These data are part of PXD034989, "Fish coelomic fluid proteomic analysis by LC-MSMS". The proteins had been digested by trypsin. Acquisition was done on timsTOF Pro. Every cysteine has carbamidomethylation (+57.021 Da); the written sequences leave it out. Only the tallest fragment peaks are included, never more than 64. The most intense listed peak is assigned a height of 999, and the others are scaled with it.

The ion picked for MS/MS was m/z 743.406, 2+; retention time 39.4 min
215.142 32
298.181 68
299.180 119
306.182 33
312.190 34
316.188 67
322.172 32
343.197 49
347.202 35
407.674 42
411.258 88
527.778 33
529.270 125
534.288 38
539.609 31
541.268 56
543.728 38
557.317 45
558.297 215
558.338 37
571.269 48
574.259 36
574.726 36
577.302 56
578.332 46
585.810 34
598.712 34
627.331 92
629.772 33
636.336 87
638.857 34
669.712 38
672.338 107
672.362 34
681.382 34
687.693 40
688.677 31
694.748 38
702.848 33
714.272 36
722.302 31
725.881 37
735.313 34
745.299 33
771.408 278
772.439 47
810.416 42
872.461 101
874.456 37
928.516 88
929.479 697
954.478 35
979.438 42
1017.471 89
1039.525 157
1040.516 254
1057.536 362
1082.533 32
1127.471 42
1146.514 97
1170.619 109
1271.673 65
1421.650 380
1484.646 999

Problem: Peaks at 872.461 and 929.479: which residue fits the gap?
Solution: That is a gap of 57.018, so it matches glycine (G) (residue mass 57.021).

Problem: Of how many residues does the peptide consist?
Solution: 14 amino acid residues.

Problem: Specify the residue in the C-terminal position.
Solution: The residue is arginine (R).

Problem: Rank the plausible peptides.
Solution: {"TITIQGTVNPNATR": "99%"}

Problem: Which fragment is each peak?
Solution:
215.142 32 b2
298.181 68 b3-H2O
299.180 119 unknown
306.182 33 unknown
312.190 34 unknown
316.188 67 b3
322.172 32 unknown
343.197 49 internal TIQ
347.202 35 y3
407.674 42 unknown
411.258 88 b4-H2O
527.778 33 unknown
529.270 125 y10²⁺
534.288 38 unknown
539.609 31 unknown
541.268 56 y5-NH3
543.728 38 unknown
557.317 45 unknown
558.297 215 y5
558.338 37 unknown
571.269 48 unknown
574.259 36 unknown
574.726 36 unknown
577.302 56 y11-NH3²⁺
578.332 46 unknown
585.810 34 y11²⁺
598.712 34 unknown
627.331 92 y12-H2O²⁺
629.772 33 unknown
636.336 87 y12²⁺
638.857 34 unknown
669.712 38 unknown
672.338 107 y6
672.362 34 unknown
681.382 34 unknown
687.693 40 unknown
688.677 31 unknown
694.748 38 unknown
702.848 33 unknown
714.272 36 unknown
722.302 31 unknown
725.881 37 unknown
735.313 34 unknown
745.299 33 unknown
771.408 278 y7
772.439 47 unknown
810.416 42 unknown
872.461 101 y8
874.456 37 unknown
928.516 88 b9
929.479 697 y9
954.478 35 unknown
979.438 42 unknown
1017.471 89 unknown
1039.525 157 y10-H2O
1040.516 254 y10-NH3
1057.536 362 y10
1082.533 32 unknown
1127.471 42 unknown
1146.514 97 unknown
1170.619 109 y11
1271.673 65 y12
1421.650 380 unknown
1484.646 999 unknown